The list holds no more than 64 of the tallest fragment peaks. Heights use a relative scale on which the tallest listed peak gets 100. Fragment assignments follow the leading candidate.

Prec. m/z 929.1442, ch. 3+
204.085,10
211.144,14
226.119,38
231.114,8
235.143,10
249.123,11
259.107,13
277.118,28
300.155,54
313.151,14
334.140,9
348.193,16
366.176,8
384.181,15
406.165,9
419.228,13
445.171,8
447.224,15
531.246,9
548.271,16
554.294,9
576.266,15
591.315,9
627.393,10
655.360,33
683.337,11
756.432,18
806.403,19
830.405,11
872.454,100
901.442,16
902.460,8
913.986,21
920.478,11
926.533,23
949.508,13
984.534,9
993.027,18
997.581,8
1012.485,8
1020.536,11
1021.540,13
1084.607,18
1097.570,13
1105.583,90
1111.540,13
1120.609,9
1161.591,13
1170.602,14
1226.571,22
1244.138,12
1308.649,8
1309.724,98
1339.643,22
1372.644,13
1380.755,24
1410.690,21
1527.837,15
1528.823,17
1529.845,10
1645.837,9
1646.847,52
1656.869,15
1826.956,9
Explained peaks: [(226.119, "int PQ"), (249.123, "int EF-CO"), (259.107, "int EF-H2O"), (277.118, "int EF"), (300.155, "b3"), (313.151, "int PQS"), (419.228, "a4"), (447.224, "b4"), (548.271, "a5"), (554.294, "int PQSAGL"), (576.266, "b5"), (627.393, "y5"), (655.360, "y12 2+"), (756.432, "y6"), (913.986, "y17 2+"), (926.533, "y8"), (949.508, "y18 2+"), (993.027, "y19 2+"), (997.581, "y9"), (1084.607, "y10"), (1105.583, "y21 2+"), (1111.540, "b11-H2O"), (1161.591, "y22-NH3 2+"), (1309.724, "y12"), (1380.755, "y13"), (1527.837, "y14"), (1656.869, "y15"), (1826.956, "y17")]
Peptide call: GLEFEPQSAGLEFAPQSAGIELNRPK (confident)
Monoisotopic mass: 2784.4083 Da
Mass error: +0.9 ppm
Matched intensity: 54%
Bond coverage: 15 of 25
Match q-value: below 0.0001
Measured neutral mass: 2784.411 Da

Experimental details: Sample from Arabidopsis thaliana. Conditions of this sample: material: seedlings; time: 8 days growth, 6 h biotin labelling; medium: liquid medium; extract: streptavidin-purified biotinylated proteins, on-bead trypsin digest. Enzymatic digestion was performed using trypsin. MS used: Q Exactive Plus.